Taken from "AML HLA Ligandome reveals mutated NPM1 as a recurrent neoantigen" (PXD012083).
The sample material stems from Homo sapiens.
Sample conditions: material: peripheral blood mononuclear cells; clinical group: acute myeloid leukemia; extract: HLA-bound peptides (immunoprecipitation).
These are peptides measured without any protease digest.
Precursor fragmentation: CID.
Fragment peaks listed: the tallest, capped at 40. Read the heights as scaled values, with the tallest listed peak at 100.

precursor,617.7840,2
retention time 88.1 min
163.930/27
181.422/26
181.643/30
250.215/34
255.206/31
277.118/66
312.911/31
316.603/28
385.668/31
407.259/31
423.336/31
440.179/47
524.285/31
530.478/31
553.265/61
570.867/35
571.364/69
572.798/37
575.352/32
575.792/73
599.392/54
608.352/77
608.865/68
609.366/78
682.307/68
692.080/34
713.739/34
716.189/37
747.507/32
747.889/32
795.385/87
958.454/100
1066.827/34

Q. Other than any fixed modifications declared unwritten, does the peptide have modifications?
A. Modifications to report: none.

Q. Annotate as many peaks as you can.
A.
  277.118 b2
  440.179 b3
  553.265 b4
  682.307 b5
  795.385 y6
  958.454 y7

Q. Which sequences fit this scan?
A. FEYIEENKY 99%

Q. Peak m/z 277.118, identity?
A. m/z 277.118, ion b2, the first 2 residues (FE), charge 1+.

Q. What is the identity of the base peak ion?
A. m/z 958.454 is due to y7, that is, the last 7 residues (YIEENKY), charge 1+.